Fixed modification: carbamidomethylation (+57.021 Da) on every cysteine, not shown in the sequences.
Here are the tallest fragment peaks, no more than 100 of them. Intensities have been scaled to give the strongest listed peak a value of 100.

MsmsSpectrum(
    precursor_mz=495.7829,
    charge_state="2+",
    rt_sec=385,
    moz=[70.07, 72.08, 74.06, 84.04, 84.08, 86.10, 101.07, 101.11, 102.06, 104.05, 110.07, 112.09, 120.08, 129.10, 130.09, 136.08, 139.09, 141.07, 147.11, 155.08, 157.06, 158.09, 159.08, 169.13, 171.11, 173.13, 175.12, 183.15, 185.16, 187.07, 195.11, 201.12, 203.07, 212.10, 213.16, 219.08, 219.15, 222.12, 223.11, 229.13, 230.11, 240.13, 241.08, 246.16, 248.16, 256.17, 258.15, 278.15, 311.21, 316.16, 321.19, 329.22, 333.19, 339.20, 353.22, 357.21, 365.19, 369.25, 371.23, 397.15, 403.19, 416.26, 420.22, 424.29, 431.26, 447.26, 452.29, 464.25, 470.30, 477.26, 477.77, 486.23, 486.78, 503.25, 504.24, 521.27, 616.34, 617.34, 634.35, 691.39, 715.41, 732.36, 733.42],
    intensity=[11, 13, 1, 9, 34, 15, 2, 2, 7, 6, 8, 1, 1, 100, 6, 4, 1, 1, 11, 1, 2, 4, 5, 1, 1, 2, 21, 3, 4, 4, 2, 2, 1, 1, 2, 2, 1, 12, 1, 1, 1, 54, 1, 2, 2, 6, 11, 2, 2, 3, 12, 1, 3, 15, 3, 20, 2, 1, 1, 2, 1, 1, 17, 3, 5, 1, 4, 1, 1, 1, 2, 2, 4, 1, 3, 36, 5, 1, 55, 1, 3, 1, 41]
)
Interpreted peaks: 147.11 [y1 +K] | 521.27 [y4 +NM(ox)L] | 634.35 [y5 +L] | 733.42 [y6 +V] | 431.26 [y7++ +K] | 258.15 [b2 +EK] | 357.21 [b3 +V] | 470.30 [b4 +L] | 129.10 [y1-H2O] | 130.09 [y1-NH3] | 504.24 [y4-NH3] | 617.34 [y5-NH3] | 240.13 [b2-H2O] | 339.20 [b3-H2O] | 452.29 [b4-H2O] | 102.06 [a1] | 329.22 [a3] | 486.78 [p-H2O++] | 185.16 [int(VL-CO)] | 213.16 [int(VL)] | 72.08 [immonium V] | 84.04 [immonium E-H2O] | 84.08 [immonium K-NH3] | 86.10 [immonium L/I] | 101.11 [immonium K] | 104.05 [immonium M]
Peptide matches:
#1 EKVLNM(ox)LK (70%)
#2 KEVLNM(ox)LK (5%)
#3 another sequence or form (25%)
The order of two neighbouring residues is in doubt.

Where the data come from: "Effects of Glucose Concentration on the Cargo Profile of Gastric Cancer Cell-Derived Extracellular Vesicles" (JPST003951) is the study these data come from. The sample was sourced from Mus musculus. Proteins were cut into peptides with trypsin. MS instrument: Q Exactive.